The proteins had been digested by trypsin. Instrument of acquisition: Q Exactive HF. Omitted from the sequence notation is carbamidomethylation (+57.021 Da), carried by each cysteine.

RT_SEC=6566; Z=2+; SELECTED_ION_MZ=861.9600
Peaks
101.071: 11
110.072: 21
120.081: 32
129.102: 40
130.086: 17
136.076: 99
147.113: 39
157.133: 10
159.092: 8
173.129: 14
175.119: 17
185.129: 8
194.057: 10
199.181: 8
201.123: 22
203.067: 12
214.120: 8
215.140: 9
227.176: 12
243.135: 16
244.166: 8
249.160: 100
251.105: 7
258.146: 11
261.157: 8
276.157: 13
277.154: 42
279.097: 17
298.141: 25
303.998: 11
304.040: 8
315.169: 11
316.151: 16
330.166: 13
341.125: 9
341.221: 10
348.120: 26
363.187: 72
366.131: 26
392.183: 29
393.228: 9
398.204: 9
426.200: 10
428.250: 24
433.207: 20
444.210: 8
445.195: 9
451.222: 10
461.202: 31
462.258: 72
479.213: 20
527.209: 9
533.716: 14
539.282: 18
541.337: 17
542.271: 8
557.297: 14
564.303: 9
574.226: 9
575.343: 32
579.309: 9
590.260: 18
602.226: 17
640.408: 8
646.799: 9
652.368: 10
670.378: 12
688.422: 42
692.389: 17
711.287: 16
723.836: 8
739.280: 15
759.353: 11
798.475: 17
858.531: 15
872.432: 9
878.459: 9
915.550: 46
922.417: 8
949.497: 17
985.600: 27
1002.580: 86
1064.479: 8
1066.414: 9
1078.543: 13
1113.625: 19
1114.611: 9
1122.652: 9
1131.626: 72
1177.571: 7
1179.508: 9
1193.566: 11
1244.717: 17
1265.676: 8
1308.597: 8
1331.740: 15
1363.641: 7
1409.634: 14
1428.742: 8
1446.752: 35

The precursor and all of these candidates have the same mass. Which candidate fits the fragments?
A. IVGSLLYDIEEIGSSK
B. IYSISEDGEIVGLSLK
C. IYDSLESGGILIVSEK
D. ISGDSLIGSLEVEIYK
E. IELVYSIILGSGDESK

C
Matching b and y ions: 1 for A, 6 for B, 17 for C, 3 for D and 3 for E.

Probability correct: 0.99
Assignments:
249.160	a2
136.076	imm Y
1002.580	y10
462.258	y4
363.187	y3
1131.626	y11
915.550	y9
688.422	y6
277.154	b2
129.102	y1-H2O
147.113	y1
1446.752	y14
575.343	y5
461.202	b4-H2O
392.183	b3
366.131	int(YDS)
348.120	int(YDS-H2O)
298.141	int(DSL-H2O)
201.123	int(SL)
479.213	b4
1113.625	y11-H2O
130.086	y1-NH3
1244.717	y12
279.097	int(YD)
316.151	int(DSL)
243.135	int(LE)
1331.740	y13
858.531	y8
173.129	int(SL-CO)
276.157	y2
330.166	int(SLE)
227.176	int(IL)
203.067	int(DS)
315.169	int(SGGI)
258.146	y2-H2O
451.222	a4
445.195	int(DSLE)
1114.611	y11-NH3
215.140	int(LE-CO)
1428.742	y14-H2O
922.417	b9
199.181	int(IL-CO)
251.105	int(YD-CO)